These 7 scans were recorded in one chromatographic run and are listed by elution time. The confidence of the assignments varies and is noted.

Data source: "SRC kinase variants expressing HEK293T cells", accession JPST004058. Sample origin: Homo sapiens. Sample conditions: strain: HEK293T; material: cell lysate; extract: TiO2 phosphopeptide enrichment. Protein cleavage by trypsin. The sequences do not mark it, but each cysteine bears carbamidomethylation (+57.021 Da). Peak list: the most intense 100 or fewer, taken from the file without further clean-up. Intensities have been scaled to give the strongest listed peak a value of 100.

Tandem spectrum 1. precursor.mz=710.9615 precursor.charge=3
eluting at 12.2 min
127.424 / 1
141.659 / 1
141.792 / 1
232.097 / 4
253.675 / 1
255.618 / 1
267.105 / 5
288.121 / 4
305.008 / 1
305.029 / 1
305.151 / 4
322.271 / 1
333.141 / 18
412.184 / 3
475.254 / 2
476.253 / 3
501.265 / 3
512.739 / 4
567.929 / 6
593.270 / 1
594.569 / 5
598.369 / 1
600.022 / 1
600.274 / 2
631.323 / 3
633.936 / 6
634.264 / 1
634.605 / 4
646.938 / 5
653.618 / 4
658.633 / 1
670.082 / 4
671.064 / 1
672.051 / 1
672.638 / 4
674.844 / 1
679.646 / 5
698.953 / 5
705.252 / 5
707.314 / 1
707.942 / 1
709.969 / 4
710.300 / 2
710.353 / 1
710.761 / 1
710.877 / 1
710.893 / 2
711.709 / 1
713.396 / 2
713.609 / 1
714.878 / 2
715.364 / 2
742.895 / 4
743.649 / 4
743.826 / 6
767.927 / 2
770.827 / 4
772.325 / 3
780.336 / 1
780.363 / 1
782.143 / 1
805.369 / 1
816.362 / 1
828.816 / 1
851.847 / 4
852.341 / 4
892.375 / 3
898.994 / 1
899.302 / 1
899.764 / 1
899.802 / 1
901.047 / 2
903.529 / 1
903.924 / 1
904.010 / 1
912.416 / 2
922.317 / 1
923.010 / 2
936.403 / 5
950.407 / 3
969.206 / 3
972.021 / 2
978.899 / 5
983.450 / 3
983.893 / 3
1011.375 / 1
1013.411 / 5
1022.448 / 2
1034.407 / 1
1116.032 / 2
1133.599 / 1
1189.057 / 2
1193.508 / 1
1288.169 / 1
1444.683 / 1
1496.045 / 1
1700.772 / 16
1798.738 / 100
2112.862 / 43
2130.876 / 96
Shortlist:
- SSGTPGCSSGTERPQS[Phospho]PGSSK (0.50)
- other (0.50)
Assignments: {"232.097": "b3", "288.121": "internal GTE", "333.141": "b4", "412.184": "b5-H2O", "475.254": "y5", "633.936": "y18+++", "828.816": "b16++", "950.407": "y18++", "978.899": "y19++", "983.893": "b20-H2O++", "1013.411": "y20-H2O++", "1022.448": "y20++", "1700.772": "y17-H3PO4", "1798.738": "y17", "2130.876": "precursor"}

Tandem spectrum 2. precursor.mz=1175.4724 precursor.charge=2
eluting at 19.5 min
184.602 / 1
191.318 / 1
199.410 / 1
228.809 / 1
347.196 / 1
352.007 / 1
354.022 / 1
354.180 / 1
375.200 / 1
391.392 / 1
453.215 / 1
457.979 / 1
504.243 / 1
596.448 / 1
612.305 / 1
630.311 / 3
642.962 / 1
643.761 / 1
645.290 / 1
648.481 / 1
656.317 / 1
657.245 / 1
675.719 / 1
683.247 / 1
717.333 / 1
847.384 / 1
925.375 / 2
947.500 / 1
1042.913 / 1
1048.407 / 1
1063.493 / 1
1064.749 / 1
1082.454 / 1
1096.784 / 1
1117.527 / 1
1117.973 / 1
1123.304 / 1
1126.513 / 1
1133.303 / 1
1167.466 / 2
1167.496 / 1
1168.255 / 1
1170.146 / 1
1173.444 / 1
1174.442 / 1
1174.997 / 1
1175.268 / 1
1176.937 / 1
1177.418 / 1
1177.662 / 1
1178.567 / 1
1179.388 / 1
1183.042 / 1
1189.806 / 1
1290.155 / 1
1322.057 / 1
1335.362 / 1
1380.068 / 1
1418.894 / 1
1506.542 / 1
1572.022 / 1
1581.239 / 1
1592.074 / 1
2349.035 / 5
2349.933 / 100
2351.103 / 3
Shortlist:
- SSLVNESETNQNSSS[Phospho]DSEAER (0.15)
- SSLVNESETNQNSS[Phospho]SDSEAER (0.10)
- SSLVNESETNQNSSSDS[Phospho]EAER (0.10)
- SSLVNESETNQNS[Phospho]SSDSEAER (0.10)
- other (0.55)
Positional isomers that this scan does not fully resolve.
Assignments (best match): {"375.200": "y3", "504.243": "y4", "612.305": "b6-H2O", "630.311": "b6", "717.333": "b7", "2349.933": "precursor"}

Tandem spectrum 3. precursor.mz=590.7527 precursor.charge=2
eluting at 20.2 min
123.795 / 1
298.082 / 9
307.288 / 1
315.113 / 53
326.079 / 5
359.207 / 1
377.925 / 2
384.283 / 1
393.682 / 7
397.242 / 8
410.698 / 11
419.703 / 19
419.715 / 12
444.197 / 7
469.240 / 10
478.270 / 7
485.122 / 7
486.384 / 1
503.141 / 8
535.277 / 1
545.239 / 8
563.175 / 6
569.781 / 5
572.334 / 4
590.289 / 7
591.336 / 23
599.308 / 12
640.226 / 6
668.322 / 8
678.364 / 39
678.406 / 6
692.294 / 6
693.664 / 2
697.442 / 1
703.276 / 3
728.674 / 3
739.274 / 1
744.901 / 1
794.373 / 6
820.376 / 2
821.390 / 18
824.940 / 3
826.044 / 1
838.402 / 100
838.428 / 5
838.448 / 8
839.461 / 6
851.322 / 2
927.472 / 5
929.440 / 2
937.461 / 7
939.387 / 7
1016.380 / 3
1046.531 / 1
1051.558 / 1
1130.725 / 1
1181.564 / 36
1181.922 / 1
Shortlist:
- Y[Phospho]VCSLTTEK (0.85)
- other (0.15)
Calculated mass: 1179.4883 Da
Stretches of unproven order: S4-K9
Assignments: {"315.113": "a2", "410.698": "y7-H2O++", "419.703": "y7++", "469.240": "y8++", "485.122": "b3-H2O", "503.141": "b3", "678.364": "y6", "820.376": "y7-H2O", "821.390": "y7-NH3", "838.402": "y7", "937.461": "y8", "1016.380": "b8-H2O"}

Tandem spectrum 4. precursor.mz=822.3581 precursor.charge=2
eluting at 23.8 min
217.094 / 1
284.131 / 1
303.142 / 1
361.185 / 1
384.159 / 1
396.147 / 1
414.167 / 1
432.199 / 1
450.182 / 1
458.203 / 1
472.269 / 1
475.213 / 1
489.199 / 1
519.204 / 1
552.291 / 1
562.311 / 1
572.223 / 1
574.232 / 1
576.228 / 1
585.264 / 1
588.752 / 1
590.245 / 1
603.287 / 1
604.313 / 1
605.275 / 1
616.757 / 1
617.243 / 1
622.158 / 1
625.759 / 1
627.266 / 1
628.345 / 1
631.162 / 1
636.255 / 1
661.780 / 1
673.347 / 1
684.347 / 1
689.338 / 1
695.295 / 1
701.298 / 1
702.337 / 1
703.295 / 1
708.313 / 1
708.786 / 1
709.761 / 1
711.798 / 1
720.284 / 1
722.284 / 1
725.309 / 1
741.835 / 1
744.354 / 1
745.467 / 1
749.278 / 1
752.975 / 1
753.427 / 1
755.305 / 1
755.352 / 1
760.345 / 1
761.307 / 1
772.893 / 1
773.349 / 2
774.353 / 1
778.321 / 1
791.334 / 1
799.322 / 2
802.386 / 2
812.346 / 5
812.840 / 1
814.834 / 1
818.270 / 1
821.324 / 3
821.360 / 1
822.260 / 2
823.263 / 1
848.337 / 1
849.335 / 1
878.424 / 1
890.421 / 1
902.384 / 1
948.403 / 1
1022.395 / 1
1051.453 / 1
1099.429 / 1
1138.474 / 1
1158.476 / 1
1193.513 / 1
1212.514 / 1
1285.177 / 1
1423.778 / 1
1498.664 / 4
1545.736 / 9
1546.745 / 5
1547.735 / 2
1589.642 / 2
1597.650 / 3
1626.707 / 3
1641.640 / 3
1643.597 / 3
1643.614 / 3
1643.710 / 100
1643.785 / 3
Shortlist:
- KDSSGS[Phospho]ISEQLPCR (0.20)
- KDSS[Phospho]GSISEQLPCR (0.15)
- KDS[Phospho]SGSISEQLPCR (0.15)
- KDSSGSIS[Phospho]EQLPCR (0.05)
- other (0.45)
Positional isomers that this scan does not fully resolve.
Assignments (best match): {"432.199": "y3", "475.213": "b5", "585.264": "y9++", "673.347": "y5", "744.354": "b8-H3PO4", "755.305": "b7", "802.386": "y6", "1099.429": "b10", "1212.514": "b11", "1643.710": "precursor"}

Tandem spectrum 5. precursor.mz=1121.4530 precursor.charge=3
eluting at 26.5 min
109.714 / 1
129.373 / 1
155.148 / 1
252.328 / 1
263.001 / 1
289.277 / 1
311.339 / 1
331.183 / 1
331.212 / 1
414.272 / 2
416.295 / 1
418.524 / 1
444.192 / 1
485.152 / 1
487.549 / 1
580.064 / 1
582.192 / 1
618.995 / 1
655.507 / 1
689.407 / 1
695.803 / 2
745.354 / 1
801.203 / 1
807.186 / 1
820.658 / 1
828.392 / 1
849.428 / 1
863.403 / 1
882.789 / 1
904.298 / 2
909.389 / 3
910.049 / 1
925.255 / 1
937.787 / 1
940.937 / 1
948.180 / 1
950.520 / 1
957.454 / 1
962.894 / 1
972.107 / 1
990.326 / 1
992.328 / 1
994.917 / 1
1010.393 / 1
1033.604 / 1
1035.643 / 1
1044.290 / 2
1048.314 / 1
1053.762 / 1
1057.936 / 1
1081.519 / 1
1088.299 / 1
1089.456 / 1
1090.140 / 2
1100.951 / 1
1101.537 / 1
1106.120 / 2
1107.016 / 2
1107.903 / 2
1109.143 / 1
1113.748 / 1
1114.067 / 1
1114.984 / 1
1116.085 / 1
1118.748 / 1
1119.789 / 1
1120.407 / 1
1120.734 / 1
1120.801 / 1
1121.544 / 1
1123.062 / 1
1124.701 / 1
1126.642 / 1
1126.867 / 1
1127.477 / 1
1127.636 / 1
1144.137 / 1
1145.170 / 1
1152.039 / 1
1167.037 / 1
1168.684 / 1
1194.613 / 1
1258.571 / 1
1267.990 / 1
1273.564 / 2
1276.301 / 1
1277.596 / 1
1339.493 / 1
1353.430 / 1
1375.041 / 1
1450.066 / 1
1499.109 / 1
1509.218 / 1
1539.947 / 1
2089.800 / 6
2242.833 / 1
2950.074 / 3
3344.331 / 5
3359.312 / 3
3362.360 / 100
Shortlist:
- KQEAQNEQTSEPSNMDGNS[Phospho]GDADCFQPAVK (0.90)
Calculated mass: 3361.3500 Da
Stretches of unproven order: K1-E7, Q8-E11, P12-D16, G17-N18, S19-D23, F25-Q26, P27-K30
Assignments: {"414.272": "y4", "689.407": "y6", "695.803": "y13-H3PO4++", "828.392": "b7", "849.428": "y7", "909.389": "b16++", "994.917": "b18++", "1057.936": "b20-H3PO4++", "1267.990": "y23++", "1273.564": "b11", "2089.800": "y19", "3362.360": "precursor"}

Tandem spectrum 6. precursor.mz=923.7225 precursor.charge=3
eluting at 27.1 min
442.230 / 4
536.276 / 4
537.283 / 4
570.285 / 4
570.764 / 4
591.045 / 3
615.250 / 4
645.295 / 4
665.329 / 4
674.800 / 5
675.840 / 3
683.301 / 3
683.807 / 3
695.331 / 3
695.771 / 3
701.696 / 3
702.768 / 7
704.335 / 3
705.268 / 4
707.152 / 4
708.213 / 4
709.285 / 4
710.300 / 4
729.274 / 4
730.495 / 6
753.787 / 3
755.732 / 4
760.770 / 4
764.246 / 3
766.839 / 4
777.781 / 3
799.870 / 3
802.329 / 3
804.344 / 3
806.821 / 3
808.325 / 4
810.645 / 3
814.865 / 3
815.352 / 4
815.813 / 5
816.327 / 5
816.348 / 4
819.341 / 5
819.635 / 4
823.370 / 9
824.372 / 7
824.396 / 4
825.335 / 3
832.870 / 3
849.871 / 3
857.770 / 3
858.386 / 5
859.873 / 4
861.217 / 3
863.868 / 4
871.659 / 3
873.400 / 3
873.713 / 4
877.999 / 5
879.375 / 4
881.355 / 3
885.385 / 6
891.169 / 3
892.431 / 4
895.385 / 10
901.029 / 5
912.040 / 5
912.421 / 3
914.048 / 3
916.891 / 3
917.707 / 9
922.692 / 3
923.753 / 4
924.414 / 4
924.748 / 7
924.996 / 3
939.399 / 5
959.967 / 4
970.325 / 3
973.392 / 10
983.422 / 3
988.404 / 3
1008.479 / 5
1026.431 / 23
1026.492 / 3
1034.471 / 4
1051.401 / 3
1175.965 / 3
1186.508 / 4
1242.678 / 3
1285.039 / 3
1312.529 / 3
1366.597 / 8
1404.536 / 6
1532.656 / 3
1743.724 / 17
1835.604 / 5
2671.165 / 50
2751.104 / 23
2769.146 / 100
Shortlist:
- NSVHEQEAINS[Phospho]DPELSNCENFQK (0.90)
Calculated mass: 2768.1385 Da
Stretches of unproven order: N1-E7, N10-D12, P13-E14, N17-C18, N20-K23
Assignments: {"442.230": "internal QEAI", "536.276": "y4", "665.329": "y5", "674.800": "y11-NH3++", "683.301": "y11++", "683.807": "y11++ iso1", "702.768": "b12++", "766.839": "b14-H3PO4++", "806.821": "b14-H2O++", "808.325": "y6-NH3", "815.813": "b14++", "823.370": "b15-H3PO4++", "863.868": "b15-NH3++", "881.355": "y14++", "895.385": "b8", "917.707": "precursor-H2O+++", "939.399": "y7", "973.392": "y16++", "1008.479": "b9", "1026.431": "y8", "1404.536": "b12", "1532.656": "b14-H3PO4", "1743.724": "b15", "2769.146": "precursor"}

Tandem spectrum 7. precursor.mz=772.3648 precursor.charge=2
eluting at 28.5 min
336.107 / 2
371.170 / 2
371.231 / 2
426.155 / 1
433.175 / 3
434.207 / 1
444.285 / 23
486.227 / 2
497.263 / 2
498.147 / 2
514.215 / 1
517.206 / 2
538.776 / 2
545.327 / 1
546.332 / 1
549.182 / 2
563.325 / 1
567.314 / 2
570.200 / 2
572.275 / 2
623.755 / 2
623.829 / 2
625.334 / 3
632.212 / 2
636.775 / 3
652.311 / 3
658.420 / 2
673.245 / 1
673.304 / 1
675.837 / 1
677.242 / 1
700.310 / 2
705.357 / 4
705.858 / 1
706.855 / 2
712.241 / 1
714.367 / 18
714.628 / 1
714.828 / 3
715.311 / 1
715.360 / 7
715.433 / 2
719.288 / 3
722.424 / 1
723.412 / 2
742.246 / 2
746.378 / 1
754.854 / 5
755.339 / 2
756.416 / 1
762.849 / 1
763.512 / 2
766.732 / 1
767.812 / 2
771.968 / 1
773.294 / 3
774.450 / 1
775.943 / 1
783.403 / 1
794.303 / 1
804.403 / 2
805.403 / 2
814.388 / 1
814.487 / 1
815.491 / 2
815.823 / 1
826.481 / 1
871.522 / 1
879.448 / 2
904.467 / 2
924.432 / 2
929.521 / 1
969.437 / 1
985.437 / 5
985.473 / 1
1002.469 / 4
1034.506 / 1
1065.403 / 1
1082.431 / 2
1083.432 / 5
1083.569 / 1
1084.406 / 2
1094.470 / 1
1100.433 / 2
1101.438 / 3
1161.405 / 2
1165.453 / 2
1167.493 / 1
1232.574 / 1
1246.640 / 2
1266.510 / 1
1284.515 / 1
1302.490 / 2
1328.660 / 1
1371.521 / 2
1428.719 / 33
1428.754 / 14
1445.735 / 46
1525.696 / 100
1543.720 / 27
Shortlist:
- QASFT[Phospho]DVRDPSLK (0.60)
- QAS[Phospho]FTDVRDPSLK (0.30)
Positional isomers that this scan does not fully resolve.
Assignments (best match): {"434.207": "b4", "444.285": "y4", "623.829": "y11-H3PO4++", "712.241": "b6-H2O", "814.487": "y7", "929.521": "y8", "985.437": "b8", "1002.469": "b9-H3PO4", "1082.431": "b9-H2O", "1083.432": "b9-NH3", "1100.433": "b9", "1246.640": "y11-H3PO4", "1266.510": "b11-H2O", "1284.515": "b11", "1543.720": "precursor"}